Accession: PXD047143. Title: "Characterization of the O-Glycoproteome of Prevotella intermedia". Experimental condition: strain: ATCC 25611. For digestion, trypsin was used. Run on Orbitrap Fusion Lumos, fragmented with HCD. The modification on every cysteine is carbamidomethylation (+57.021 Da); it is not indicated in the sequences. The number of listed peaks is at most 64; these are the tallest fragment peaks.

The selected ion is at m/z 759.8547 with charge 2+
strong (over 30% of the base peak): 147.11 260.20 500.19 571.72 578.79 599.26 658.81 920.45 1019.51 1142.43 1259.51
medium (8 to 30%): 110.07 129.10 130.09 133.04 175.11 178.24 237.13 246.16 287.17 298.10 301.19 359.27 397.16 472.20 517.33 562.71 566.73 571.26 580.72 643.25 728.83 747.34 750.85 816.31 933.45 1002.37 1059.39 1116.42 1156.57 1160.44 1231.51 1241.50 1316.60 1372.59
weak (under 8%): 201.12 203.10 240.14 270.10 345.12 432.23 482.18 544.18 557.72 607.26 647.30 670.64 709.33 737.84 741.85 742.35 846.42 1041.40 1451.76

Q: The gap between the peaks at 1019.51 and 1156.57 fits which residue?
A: The difference is 137.06, which corresponds to histidine (H), residue mass 137.06.

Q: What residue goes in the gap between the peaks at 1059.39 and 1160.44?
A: A difference of 101.05 is observed; it matches threonine (T), residue mass 101.05.

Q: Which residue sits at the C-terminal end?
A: Lysine, i.e. K.

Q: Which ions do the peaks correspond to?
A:
110.07 → H immonium
129.10 → y(1)-18
130.09 → y(1)-17
133.04 → C(cam) immonium
147.11 → y(1)
175.11 → a(2)
201.12 → int(TV)
203.10 → b(2)
237.13 → int(HV)
260.20 → y(2)
270.10 → int(CH-28)
298.10 → int(CH)
345.12 → b(3)-18
359.27 → y(3)
397.16 → int(CHV)
472.20 → a(4)
482.18 → b(4)-18
500.19 → b(4)
517.33 → y(5)
571.26 → a(5)
571.72 → b(11)-18^2
578.79 → y(11)^2
580.72 → b(11)^2
599.26 → b(5)
658.81 → y(12)^2
709.33 → y(13)^2
750.85 → precursor-18^2
816.31 → b(7)
920.45 → y(9)
1002.37 → b(9)
1019.51 → y(10)
1059.39 → b(10)
1142.43 → b(11)-18
1156.57 → y(11)
1160.44 → b(11)
1231.51 → a(12)
1241.50 → b(12)-18
1259.51 → b(12)
1316.60 → y(12)
1372.59 → b(13)

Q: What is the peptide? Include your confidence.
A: TTCHVCGGEGTVIK
P(correct): 0.99

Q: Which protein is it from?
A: Chaperone protein DnaJ (dnaJ, A0A3R7XKN5), residues 194 to 207.